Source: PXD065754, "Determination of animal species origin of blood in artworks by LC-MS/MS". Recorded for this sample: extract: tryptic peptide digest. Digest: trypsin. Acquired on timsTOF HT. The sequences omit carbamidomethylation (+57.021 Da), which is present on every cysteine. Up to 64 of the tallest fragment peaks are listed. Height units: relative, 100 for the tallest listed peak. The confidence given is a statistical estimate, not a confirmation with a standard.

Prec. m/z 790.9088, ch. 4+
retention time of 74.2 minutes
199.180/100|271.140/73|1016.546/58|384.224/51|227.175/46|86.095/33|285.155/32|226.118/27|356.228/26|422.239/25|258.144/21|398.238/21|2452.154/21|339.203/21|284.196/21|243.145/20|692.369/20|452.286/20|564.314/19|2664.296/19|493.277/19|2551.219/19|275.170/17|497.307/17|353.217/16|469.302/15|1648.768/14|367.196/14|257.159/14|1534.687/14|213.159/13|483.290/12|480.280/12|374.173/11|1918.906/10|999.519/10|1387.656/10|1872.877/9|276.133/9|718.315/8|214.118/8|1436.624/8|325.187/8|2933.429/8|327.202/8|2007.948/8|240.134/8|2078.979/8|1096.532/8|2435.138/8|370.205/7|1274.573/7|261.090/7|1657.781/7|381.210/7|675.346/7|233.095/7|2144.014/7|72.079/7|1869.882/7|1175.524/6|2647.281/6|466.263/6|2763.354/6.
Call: LLGNVLVCVLAHHFGHDFNPQVQAAFQK picked at isotope +1
Confidence: doubtful
Could also be: LLGNVLVCVLAHHFGHDFN(deam)PQVQAAFQK (doubtful)
Fragment assignments under the best match: 72.079 (imm V), 86.095 (imm L/I), 199.180 (a2), 213.159 (internal VL), 214.118 (internal NV), 226.118 (internal PQ), 227.175 (b2), 257.159 (y2-H2O), 258.144 (y2-NH3), 271.140 (internal GNV), 275.170 (y2), 276.133 (internal FQ), 284.196 (b3), 285.155 (internal LGN), 325.187 (internal PQV), 327.202 (internal NVL), 370.205 (internal VQAA), 381.210 (b4-NH3), 384.224 (internal LGNV), 398.238 (b4), 422.239 (y3), 480.280 (b5-NH3), 493.277 (y4), 497.307 (b5), 564.314 (y5), 675.346 (y6-NH3), 692.369 (y6), 999.519 (y9-NH3), 1016.546 (y9), 1096.532 (y19++), 2007.948 (y17), 2078.979 (y18), 2933.429 (y26)